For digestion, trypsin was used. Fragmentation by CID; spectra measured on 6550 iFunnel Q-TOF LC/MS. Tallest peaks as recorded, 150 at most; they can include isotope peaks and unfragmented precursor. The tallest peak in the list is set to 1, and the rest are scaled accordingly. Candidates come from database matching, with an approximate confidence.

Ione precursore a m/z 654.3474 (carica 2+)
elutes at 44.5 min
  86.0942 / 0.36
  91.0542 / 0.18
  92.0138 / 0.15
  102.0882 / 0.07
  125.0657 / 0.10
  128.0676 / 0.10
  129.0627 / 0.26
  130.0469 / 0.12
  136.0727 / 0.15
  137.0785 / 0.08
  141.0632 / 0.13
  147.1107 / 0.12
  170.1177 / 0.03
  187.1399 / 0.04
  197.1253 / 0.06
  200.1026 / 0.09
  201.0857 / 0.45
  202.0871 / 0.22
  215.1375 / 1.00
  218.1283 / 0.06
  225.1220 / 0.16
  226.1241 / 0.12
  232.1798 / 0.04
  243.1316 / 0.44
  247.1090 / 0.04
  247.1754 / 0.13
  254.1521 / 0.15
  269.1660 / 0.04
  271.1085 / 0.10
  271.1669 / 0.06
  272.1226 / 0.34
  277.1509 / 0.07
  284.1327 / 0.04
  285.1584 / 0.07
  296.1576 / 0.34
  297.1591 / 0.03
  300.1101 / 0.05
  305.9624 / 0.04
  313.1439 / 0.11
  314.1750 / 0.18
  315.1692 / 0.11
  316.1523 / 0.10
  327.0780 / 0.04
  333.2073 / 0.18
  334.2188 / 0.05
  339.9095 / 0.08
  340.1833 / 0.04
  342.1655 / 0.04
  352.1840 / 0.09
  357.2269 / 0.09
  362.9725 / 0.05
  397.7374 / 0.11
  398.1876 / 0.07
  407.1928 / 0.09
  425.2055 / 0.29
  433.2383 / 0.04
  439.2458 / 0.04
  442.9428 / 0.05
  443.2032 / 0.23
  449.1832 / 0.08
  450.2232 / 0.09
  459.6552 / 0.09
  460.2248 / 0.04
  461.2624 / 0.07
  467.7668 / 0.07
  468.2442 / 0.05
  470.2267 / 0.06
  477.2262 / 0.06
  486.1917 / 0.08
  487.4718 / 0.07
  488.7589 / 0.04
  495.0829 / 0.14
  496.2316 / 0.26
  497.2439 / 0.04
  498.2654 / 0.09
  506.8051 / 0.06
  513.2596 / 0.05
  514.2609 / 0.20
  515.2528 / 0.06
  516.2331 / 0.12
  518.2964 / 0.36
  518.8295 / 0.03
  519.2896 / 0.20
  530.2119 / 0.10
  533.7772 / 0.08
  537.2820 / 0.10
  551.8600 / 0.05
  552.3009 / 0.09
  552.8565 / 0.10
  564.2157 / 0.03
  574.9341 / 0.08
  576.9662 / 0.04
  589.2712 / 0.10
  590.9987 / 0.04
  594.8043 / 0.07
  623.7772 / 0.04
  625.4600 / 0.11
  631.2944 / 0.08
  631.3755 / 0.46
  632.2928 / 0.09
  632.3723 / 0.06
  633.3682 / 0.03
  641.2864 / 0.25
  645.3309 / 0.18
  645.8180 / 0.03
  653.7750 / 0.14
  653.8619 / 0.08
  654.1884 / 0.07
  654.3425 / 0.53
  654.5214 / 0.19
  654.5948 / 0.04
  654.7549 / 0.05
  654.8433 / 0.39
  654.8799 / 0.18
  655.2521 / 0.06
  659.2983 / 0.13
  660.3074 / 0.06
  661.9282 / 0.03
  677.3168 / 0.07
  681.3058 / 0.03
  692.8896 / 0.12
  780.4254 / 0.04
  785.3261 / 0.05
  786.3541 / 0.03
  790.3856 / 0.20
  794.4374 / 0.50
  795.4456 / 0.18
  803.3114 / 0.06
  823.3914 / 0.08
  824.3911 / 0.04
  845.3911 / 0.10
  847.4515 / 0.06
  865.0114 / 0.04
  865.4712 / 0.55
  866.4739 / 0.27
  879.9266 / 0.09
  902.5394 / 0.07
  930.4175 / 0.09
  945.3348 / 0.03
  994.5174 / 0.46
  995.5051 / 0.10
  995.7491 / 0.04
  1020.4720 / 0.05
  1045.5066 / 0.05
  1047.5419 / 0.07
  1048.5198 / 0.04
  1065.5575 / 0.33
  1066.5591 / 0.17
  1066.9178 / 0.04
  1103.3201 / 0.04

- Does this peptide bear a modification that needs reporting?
  No modifications to list.

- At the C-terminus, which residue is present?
  Lysine (K)

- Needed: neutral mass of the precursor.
  First m/z − 1.00728, then × 2: 1306.680 Da.

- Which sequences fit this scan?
  EIAEAYLGQSVK
Match confidence: near certain, 99%
Lower-ranked matches: -

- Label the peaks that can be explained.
  - 147.1107: y1
- 333.2073: y3
- 461.2624: y4
- 518.2964: y5
- 631.3755: y6
- 794.4374: y7
- 865.4712: y8
- 433.2383: y8 2+
- 994.5174: y9
- 1065.5575: y10
- 243.1316: b2
- 314.1750: b3
- 514.2609: b5
- 677.3168: b6
- 790.3856: b7
- 847.4515: y8-H2O
- 488.7589: y9-H2O 2+
- 1047.5419: y10-H2O
- 1048.5198: y10-NH3
- 225.1220: b2-H2O
- 296.1576: b3-H2O
- 425.2055: b4-H2O
- 496.2316: b5-H2O
- 659.2983: b6-H2O
- 215.1375: a2
- 645.3309: prec-H2O 2+
- 645.8180: prec-NH3 2+
- 654.3425: prec 2+
- 201.0857: AE internal
- 272.1226: AEA internal
- 86.0942: Imm-L/I
- 136.0727: Imm-Y
- 297.1591: b3-H2O isotope
- 660.3074: b6-H2O isotope
- 795.4456: y7 isotope
- 866.4739: y8 isotope
- 1066.5591: y10 isotope